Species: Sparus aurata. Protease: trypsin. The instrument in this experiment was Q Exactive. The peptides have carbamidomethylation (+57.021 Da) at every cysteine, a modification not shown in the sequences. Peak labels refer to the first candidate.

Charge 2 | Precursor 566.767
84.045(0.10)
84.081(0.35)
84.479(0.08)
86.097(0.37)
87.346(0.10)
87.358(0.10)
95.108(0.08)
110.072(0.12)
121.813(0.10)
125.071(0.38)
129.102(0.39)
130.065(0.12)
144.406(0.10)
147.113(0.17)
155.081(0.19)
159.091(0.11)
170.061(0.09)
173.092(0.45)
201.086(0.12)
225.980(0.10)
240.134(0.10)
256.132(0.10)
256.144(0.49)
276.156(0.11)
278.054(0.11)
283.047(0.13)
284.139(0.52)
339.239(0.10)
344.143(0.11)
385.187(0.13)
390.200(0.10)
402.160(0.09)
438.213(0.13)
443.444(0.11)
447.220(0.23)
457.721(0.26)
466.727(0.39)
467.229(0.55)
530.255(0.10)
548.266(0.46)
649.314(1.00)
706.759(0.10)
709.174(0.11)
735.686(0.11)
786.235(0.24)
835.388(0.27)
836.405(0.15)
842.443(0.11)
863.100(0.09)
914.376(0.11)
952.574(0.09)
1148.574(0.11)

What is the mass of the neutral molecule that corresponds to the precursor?
1131.519 Da, from (m/z − 1.00728) × 2.

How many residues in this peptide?
Length: 10 residues.

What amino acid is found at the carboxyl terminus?
Residue: lysine (K).

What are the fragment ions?
84.045 (Imm-E-H2O), 84.081 (Imm-K-NH3), 129.102 (y1-H2O), 147.113 (y1), 159.091 (Imm-W), 173.092 (a2), 201.086 (b2), 276.156 (y2), 385.187 (int PWT), 390.200 (y3), 402.160 (int TGNE), 447.220 (y4), 457.721 (y8-H2O²⁺), 466.727 (y8²⁺), 530.255 (y5-H2O), 548.266 (y5), 649.314 (y6), 835.388 (y7)

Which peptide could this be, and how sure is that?
1. EAPWTTGNEK: 0.99

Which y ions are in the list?
y1, y2, y3, y4, y5, y6, y7 and y8.

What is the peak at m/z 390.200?
Peak m/z 390.200 -> y3: the last 3 residues (NEK), charge 1+.

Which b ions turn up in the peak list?
b2.